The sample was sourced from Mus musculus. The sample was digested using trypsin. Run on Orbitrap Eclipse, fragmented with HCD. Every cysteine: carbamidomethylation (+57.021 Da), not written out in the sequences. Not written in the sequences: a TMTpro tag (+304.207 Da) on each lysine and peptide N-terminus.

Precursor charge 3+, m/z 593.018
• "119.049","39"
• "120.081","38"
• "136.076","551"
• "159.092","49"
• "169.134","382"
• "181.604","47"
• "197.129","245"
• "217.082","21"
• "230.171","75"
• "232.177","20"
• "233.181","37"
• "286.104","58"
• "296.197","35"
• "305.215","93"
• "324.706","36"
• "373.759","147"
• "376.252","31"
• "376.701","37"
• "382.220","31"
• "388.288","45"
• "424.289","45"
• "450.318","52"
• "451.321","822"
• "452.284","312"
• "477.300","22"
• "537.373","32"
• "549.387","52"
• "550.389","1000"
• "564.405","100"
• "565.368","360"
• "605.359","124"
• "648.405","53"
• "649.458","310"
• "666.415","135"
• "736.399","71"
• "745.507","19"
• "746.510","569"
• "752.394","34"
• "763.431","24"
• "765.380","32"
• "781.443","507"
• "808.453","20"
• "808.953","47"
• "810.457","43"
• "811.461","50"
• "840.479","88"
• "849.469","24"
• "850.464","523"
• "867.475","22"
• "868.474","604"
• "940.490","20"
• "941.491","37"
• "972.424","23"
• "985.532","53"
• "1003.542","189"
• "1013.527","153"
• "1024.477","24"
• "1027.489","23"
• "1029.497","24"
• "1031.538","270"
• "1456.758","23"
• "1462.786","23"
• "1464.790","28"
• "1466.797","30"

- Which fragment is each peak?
  451.321 = y1, 550.389 = y2, 649.458 = y3, 746.510 = y4, 373.759 = y4^2, 452.284 = b1, 565.368 = b2, 666.415 = b3, 781.443 = b4, 868.474 = b5, 1031.538 = b6, 648.405 = b3-18, 763.431 = b4-18, 850.464 = b5-18, 1013.527 = b6-18, 424.289 = a1, 537.373 = a2, 840.479 = a5, 1003.542 = a6, 169.134 = PV-28 internal, 197.129 = PV internal, 217.082 = TD internal, 296.197 = PVV internal, 120.081 = immonium F, 136.076 = immonium Y, 305.215 = tag ion

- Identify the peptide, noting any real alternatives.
  FITDSYPVVK (very high)

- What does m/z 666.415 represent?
  For m/z 666.415, the assignment is b3: the first 3 residues (FIT), charge 1+.

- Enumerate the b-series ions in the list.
  b1, b2, b3, b4, b5 and b6.